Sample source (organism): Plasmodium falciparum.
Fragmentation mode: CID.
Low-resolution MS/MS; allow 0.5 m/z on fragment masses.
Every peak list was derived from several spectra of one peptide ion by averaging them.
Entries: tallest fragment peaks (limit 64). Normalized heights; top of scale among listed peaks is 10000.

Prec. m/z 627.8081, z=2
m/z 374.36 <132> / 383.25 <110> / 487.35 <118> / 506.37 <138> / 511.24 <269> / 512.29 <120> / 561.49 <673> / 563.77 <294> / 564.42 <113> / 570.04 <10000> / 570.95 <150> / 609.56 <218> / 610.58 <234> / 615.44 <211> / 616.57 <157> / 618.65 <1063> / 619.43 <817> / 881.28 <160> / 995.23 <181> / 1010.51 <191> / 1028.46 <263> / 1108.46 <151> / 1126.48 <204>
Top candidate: KGEAS(+79.97)SQLNLK
Probability: 55%
Runners-up: KGEASS(+79.97)QLNLK - 45%
Localization is not certain.
Labelled peaks, assuming the first: 618.65: precursor-H2O^2, 563.77: y_10^2, 1028.46: y_10-H3PO4, 615.44: y_5, 1126.48: y_10, 1010.51: b_10-H3PO4, 487.35: y_4